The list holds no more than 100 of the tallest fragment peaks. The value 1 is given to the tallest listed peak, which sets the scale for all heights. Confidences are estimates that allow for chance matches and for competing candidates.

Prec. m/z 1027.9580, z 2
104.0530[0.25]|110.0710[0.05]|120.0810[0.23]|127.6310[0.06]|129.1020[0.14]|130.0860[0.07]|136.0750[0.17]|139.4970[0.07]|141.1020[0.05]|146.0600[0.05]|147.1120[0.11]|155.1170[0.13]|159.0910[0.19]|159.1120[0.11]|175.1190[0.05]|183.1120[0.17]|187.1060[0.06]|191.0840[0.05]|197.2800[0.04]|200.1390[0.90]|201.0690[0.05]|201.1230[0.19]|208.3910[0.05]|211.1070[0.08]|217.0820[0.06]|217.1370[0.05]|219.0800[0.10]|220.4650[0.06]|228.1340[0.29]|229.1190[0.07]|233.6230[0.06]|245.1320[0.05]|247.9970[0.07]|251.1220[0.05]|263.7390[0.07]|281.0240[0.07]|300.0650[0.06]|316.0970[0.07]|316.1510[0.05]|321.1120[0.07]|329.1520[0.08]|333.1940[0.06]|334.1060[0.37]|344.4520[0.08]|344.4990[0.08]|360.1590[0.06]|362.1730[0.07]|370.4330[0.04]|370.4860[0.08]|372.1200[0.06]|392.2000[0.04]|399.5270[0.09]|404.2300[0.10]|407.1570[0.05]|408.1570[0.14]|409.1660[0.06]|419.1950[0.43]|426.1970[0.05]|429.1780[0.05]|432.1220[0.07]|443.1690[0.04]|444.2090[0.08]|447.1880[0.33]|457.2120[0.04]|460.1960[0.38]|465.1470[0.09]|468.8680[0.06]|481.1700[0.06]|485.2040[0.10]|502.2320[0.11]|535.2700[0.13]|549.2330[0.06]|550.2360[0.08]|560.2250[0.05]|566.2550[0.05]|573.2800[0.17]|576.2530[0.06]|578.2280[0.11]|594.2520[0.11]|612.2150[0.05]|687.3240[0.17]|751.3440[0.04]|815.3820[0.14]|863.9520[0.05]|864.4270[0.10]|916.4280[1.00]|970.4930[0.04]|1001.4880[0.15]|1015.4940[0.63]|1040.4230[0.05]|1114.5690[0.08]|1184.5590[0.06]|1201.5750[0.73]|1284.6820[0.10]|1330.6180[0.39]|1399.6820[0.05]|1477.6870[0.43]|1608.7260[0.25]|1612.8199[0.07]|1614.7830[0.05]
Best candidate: MSDIMFEWVTQNIMN[Ammonia-loss]GR (favoured)
Precursor neutral mass: 2053.901 Da
Fragment assignments: 104.0530 -> imm M; 120.0810 -> imm F; 159.0910 -> imm W; 175.1190 -> y1; 183.1120 -> VT-H2O internal; 191.0840 -> a2; 200.1390 -> NI-CO internal; 201.0690 -> b2-H2O; 201.1230 -> VT internal; 217.1370 -> IM-CO internal; 219.0800 -> b2; 228.1340 -> NI internal; 229.1190 -> DI internal; 245.1320 -> IM internal; 316.0970 -> b3-H2O; 316.1510 -> SDI internal; 329.1520 -> y3; 334.1060 -> b3; 360.1590 -> DIM internal; 392.2000 -> IMF internal; 408.1570 -> MFE internal; 419.1950 -> a4; 429.1780 -> b4-H2O; 443.1690 -> y4-NH3; 447.1880 -> b4; 460.1960 -> y4; 550.2360 -> a5; 560.2250 -> b5-H2O; 573.2800 -> y5; 578.2280 -> b5; 687.3240 -> y6; 815.3820 -> y7; 916.4280 -> y8; 1015.4940 -> y9; 1040.4230 -> b8; 1184.5590 -> y10-NH3; 1201.5750 -> y10; 1330.6180 -> y11; 1477.6870 -> y12; 1608.7260 -> y13

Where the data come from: Recorded for this sample: material: cell-free expression reaction (PURE system); time: 16 h at 37 °C; extract: tryptic digest. Digestion protease: trypsin. Acquisition instrument: Q Exactive.